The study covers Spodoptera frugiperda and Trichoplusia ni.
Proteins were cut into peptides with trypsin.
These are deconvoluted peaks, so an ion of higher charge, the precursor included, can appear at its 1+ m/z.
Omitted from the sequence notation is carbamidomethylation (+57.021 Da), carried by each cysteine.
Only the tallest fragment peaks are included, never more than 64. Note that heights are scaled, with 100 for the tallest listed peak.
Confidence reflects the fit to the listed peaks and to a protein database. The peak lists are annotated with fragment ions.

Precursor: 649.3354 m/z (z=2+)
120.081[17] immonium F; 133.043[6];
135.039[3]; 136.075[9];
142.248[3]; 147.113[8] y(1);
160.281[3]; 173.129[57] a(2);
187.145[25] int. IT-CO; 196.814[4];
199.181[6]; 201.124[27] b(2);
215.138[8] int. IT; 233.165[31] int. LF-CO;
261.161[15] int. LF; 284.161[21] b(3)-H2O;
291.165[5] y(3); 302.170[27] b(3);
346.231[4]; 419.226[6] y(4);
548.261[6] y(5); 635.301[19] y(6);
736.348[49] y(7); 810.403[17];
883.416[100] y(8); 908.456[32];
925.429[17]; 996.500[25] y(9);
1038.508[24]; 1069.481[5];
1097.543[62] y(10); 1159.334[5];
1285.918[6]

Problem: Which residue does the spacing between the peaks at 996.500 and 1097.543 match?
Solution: Subtraction gives 101.043, which matches the residue mass of threonine (T) (101.048).

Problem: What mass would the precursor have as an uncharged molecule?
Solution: It comes to 1296.656 Da, via (m/z − 1.00728) × 2.

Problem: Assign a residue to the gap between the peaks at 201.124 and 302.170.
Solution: A residue mass of 101.048, that of threonine (T), matches the observed gap of 101.046.

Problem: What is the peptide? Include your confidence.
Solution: SITLFTSEQGSK
Reliability: near certain
Alternative assignments: n/a

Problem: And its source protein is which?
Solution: protein kinase C (LOC118275672, A0A9R0DDQ4, Spodoptera frugiperda), residues 427 to 438; it is shared, with other genes numbering 2.

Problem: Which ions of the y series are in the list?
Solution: y1, y3, y4, y5, y6, y7, y8, y9 and y10.

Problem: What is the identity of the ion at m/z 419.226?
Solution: At m/z 419.226 the ion is y(4), which denotes the last 4 residues (QGSK), charge 1+.